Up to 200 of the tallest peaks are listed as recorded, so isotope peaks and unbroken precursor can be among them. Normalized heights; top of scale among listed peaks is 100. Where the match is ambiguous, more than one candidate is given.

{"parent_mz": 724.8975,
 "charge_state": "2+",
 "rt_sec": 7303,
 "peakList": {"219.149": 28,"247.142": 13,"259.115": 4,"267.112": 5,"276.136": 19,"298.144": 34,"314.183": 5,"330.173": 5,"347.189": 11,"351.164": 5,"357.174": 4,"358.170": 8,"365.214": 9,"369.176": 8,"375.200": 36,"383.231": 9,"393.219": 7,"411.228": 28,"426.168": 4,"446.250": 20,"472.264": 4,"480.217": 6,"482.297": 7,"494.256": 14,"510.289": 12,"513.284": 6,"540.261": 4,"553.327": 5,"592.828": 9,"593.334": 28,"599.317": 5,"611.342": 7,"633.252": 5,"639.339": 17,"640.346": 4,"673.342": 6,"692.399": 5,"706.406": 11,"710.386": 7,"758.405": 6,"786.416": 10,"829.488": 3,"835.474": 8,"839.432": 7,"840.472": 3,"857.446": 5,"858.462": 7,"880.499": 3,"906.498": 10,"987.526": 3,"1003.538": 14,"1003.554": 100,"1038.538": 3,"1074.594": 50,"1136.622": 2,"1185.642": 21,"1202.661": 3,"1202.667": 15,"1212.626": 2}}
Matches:
1. VFQAPAEIVEFAK (prob. 99%)
Modifications: none | Mass error: +6.4 ppm | Explained intensity: 37% | Protein match: Polyribonucleotide nucleotidyltransferase 1, mitochondrial (XELAEV_18028835mg, A0A974CQI2) | Protein positions: 282-294 | Protein's organism: Xenopus laevis | Neutral mass: 1447.780 Da | Order taken from the database: V1-F2, A6-E7, F11-K13
Matched peaks:
ion	m/z
a2+	219.149
b2+	247.142
b3-NH3+	358.170
y3+	365.214
int. APAE	369.176
b3+	375.200
y4+	494.256
int. PAEIV	510.289
y11-H2O++	592.828
y5+	593.334
y6+	706.406
b8-NH3+	839.432
y8+	906.498
y9+	1003.538
y10+	1074.594

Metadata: Source species: Xenopus laevis. Conditions of this sample: material: chromatin immunoprecipitate from sperm nuclei replicated in egg extract; extract: formaldehyde cross-linked chromatin immunoprecipitation, in-gel tryptic digest. Protein cleavage by trypsin. Measured on TripleTOF 4600.